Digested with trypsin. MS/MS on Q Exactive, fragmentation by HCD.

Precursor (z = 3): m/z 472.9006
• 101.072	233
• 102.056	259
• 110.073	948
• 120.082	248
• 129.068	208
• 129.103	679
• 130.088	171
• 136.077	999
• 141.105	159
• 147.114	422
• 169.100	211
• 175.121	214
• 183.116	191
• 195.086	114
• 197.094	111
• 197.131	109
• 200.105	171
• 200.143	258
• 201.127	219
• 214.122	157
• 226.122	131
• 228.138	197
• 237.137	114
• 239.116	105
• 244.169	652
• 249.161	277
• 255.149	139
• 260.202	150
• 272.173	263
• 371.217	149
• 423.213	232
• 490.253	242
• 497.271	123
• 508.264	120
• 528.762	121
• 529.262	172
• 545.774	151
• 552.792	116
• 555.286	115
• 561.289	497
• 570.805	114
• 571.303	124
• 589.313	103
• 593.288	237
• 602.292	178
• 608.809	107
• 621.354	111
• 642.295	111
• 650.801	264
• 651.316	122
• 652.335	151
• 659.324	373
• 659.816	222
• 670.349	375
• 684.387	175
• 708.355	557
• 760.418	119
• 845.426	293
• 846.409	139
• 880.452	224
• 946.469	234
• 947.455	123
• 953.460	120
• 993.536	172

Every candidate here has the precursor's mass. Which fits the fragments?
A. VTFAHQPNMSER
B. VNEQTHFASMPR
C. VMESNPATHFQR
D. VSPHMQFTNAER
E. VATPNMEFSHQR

Option B.

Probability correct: 0.99
Fragment assignments: immonium Q at 101.072; immonium E at 102.056; immonium H at 110.073; immonium F at 120.082; y1+ at 175.121; b2-NH3+ at 197.094; b2+ at 214.122; y2-NH3+ at 255.149; y2+ at 272.173; y7++ at 423.213; y4+ at 490.253; y9-H2O++ at 528.762; y9-NH3++ at 529.262; y5+ at 561.289; y10-H2O++ at 593.288; y10++ at 602.292; y11-NH3++ at 650.801; y6+ at 708.355; y7+ at 845.426; y8+ at 946.469